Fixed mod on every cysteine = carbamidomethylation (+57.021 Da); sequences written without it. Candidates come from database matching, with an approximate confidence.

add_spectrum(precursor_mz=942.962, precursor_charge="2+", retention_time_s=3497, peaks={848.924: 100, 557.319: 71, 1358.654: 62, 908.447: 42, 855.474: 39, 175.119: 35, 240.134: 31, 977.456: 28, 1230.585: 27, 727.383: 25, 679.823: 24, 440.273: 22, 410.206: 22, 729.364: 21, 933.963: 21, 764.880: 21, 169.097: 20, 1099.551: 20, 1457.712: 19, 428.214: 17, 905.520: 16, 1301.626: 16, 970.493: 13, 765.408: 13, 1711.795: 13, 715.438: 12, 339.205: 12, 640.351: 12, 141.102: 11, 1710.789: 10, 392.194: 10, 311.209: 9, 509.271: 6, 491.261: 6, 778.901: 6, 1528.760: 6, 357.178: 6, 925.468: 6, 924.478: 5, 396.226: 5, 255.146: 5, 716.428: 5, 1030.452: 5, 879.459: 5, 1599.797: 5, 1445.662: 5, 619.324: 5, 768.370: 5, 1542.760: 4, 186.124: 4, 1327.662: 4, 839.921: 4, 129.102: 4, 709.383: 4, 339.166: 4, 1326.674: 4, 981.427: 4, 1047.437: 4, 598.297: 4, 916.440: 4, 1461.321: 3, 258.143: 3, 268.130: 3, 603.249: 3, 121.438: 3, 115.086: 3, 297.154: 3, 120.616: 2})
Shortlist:
1. STPAAVGAMEDKSAEHKR - 0.99
Modified residues: none
Elemental formula: C77H129N25O28S
Theoretical neutral mass: 1883.9160 Da
Matched intensity: 69%
Backbone bonds with an ion: 14 of 17
Stretches of unproven order: S1-T2, A14-E15, H16-K17
Assignments: 848.924 [y16^2] | 1358.654 [y12] | 855.474 [y7] | 175.119 [y1] | 240.134 [int PAA] | 1230.585 [y10] | 727.383 [y6] | 679.823 [y12^2] | 440.273 [y3] | 410.206 [b5-18] | 729.364 [y13^2] | 933.963 [p-18^2] | 764.880 [y14^2] | 169.097 [int PA] | 1099.551 [y9] | 1457.712 [y13] | 428.214 [b5] | 1301.626 [y11] | 970.493 [y8] | 1711.795 [b17 M+1] | 339.205 [int PAAV] | 640.351 [y5] | 141.102 [int PA-28] | 1710.789 [b17] | 509.271 [b6-18] | 1528.760 [y14] | 357.178 [b4] | 396.226 [int PAAVG] | 1030.452 [b11] | 1599.797 [y15] | 1445.662 [b15] | 768.370 [b9-18] | 839.921 [y16-18^2] | 709.383 [y6-18] | 339.166 [b4-18] | 258.143 [a3] | 268.130 [b3-18]

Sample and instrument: Sample source (organism): Homo sapiens. The sample was digested using trypsin. The data were collected using HCD fragmentation.